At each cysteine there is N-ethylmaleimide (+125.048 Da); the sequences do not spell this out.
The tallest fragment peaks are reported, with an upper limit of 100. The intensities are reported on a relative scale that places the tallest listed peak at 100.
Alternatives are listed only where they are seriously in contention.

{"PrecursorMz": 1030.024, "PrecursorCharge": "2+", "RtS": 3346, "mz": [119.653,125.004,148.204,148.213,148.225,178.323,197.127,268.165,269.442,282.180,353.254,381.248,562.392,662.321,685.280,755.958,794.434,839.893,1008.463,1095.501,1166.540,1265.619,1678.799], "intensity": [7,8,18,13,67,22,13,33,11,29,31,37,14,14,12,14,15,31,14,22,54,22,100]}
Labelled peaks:
y6: 662.321
y10: 1008.463
y11: 1095.501
y12: 1166.540
y13: 1265.619
y18: 1678.799
y18^2: 839.893
b2: 197.127
b3: 268.165
b4: 381.248
b9: 794.434
a4: 353.254
internal-PAL: 282.180
Best match: VPALPASSAVASSATSPSATMR, 0.90
Source protein: H/ACA ribonucleoprotein complex non-core subunit NAF1 (FGENESH: predicted gene_17.83, A0A0K3CP28); Protein's organism: Rhodotorula toruloides; Observed mass: 2058.033 Da

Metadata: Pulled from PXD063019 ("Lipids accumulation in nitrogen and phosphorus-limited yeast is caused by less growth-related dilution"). Species listed for the study: Yarrowia lipolytica and Rhodotorula toruloides. The protease here was trypsin. Frag. method: HCD.